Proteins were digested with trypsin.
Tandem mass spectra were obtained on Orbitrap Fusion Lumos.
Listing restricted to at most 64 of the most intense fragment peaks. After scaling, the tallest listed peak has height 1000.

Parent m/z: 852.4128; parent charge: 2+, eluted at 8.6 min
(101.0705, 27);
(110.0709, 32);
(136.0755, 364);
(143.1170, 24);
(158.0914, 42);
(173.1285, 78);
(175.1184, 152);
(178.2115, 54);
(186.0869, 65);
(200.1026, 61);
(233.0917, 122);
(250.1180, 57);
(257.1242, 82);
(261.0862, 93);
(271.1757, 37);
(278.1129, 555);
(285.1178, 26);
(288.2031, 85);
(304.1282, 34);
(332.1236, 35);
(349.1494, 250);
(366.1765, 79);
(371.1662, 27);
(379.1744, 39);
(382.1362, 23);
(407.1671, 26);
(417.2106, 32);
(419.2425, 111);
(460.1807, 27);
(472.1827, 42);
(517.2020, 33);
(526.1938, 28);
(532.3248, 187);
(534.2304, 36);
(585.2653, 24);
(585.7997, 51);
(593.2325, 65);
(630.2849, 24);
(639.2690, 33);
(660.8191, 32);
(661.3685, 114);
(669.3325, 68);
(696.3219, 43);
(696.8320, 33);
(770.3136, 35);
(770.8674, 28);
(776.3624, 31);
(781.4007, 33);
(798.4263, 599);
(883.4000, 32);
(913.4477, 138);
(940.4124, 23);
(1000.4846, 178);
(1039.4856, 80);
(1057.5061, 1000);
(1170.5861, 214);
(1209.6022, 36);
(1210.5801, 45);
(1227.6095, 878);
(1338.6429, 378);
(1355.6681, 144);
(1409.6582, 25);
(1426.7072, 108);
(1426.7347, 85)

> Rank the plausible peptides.
YNAQGLGSDHELMLR
Probability correct: 0.99

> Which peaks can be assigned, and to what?
101.0705 imm. Q, 110.0709 imm. H, 136.0755 imm. Y, 158.0914 y1-NH3, 175.1184 y1, 186.0869 int. NA, 200.1026 int. AQ, 250.1180 a2, 257.1242 int. AQG, 261.0862 b2-NH3, 271.1757 y2-NH3, 278.1129 b2, 288.2031 y2, 332.1236 b3-NH3, 349.1494 b3, 371.1662 int. NAQG, 382.1362 int. DHE, 419.2425 y3, 460.1807 b4-NH3, 517.2020 b5-NH3, 532.3248 y4, 534.2304 b5, 585.7997 y10++, 630.2849 b6-NH3, 661.3685 y5, 669.3325 y12-H2O++, 781.4007 y6-NH3, 798.4263 y6, 913.4477 y7, 1000.4846 y8, 1057.5061 y9, 1170.5861 y10, 1209.6022 y11-H2O, 1210.5801 y11-NH3, 1227.6095 y11, 1338.6429 y12-NH3, 1355.6681 y12, 1426.7072 y13